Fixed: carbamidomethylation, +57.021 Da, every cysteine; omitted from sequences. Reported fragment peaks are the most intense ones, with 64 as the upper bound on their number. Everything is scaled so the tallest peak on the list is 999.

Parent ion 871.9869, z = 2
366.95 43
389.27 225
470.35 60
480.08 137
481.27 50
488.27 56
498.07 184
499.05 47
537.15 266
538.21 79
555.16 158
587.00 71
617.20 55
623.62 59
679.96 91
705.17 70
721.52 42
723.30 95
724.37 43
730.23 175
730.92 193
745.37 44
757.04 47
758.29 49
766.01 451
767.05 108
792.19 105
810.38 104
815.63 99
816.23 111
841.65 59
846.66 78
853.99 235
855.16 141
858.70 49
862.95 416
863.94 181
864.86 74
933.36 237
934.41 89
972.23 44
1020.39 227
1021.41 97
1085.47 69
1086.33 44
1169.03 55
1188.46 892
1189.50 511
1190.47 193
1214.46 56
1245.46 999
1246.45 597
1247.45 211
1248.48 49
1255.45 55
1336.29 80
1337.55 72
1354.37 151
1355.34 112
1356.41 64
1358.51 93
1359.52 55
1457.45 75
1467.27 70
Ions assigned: 389.27 y3, 488.27 y4, 617.20 y5, 745.37 y6, 933.36 y8, 1020.39 y9, 1188.46 y11, 1245.46 y12, 1358.51 y13, 679.96 y13++, 730.23 y14++, 766.01 y15++, 815.63 y16++, 498.07 b5, 555.16 b6, 723.30 b8, 810.38 b9, 1255.45 b13, 366.95 b4-H2O, 480.08 b5-H2O, 537.15 b6-H2O, 1337.55 b14-NH3, 862.95 prec-H2O++, 481.27 b5-H2O M+1, 499.05 b5 M+1, 724.37 b8 M+1, 934.41 y8 M+1, 1021.41 y9 M+1, 1189.50 y11 M+1, 1246.45 y12 M+1, 1359.52 y13 M+1
Candidates:
1) IVATLGPASSTQEVLTR, near certain, 99%
Formula: C75H131N21O26
Theoretical neutral mass: 1741.9574 Da
Precursor mass error: +1.1 ppm
Explained intensity: 68%
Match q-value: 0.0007
Precursor neutral mass: 1741.959 Da
Order not shown by the fragments: P7-A8, S10-T11, L15-R17

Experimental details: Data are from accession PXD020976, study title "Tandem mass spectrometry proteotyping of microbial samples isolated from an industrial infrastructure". Proteins were digested with trypsin. Spectrometer: LTQ Orbitrap. Expect fragment mass errors of up to 0.5 m/z.